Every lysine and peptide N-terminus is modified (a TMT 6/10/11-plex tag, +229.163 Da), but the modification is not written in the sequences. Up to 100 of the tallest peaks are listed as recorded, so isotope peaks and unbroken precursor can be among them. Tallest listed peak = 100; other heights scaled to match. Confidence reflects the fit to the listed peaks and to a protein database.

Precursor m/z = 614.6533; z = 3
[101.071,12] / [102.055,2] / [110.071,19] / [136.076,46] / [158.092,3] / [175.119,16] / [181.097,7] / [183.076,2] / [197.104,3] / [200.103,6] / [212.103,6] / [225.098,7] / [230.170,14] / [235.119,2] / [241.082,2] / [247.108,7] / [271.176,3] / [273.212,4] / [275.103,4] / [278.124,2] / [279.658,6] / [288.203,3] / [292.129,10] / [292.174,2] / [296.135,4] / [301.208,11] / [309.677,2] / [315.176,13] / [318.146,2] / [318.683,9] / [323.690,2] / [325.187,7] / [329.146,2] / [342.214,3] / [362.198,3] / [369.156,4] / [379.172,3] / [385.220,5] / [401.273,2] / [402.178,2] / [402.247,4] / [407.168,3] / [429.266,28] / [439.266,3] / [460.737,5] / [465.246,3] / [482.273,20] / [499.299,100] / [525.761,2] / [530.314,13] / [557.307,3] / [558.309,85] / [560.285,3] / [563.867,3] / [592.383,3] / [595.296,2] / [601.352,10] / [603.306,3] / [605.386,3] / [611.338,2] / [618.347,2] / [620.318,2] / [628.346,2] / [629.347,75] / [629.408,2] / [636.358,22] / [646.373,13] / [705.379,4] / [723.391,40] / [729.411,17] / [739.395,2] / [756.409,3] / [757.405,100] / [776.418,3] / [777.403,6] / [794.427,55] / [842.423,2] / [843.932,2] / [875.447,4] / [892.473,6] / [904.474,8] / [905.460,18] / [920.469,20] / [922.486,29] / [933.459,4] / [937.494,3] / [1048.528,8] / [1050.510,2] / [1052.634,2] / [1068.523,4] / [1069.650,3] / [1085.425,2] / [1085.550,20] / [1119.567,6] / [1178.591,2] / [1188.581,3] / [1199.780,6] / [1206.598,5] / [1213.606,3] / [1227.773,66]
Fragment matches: 499.30 (y4), 757.41 (b5), 558.31 (b3), 629.35 (b4), 794.43 (y7), 136.08 (imm Y), 723.39 (y6), 922.49 (y8), 429.27 (b2), 636.36 (y5), 482.27 (y4-NH3), 1085.55 (y9), 920.47 (b6), 110.07 (imm H), 905.46 (y8-NH3), 729.41 (a5), 175.12 (y1), 230.17 (whole tag), 530.31 (a3), 101.07 (imm Q), 301.21 (b1), 601.35 (a4), 292.13 (QY internal), 318.68 (y5(2+)), 904.47 (y8-H2O), 1048.53 (b7), 325.19 (PNL internal), 225.10 (SH internal), 212.10 (PN internal), 1119.57 (b8), 892.47 (a6), 200.10 (AQ internal), 777.40 (y7-NH3), 385.22 (y3-NH3), 1206.60 (b9), 402.25 (y3), 1068.52 (y9-NH3), 296.14 (ASH internal), 705.38 (y6-H2O), 273.21 (a1), 1213.61 (y10), 1188.58 (b9-H2O), 362.20 (y6(2+)), 197.10 (SH-CO internal), 271.18 (y2-NH3), 288.20 (y2), 776.42 (y7-H2O), 158.09 (y1-NH3), 102.06 (imm E), 611.34 (b4-H2O), 401.27 (a2), 329.15 (QEA internal), 235.12 (HP internal), 278.12 (ASH-H2O internal), 739.40 (b5-H2O)
Peptide: AQEAQYQASHPNLR
Probability: 99%
Modifications: only the fixed ones
Monoisotopic mass: 1840.9383 Da
Mass error: -0.1 ppm
Bonds covered: 13 of 13
Precursor neutral mass: 1840.938 Da
Residues the ladder does not order: none

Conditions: The sample was taken from Canis lupus familiaris. Conditions of this sample: strain: MDCK-II. Peptides were generated by digestion with trypsin. Which instrument? Orbitrap Fusion Lumos.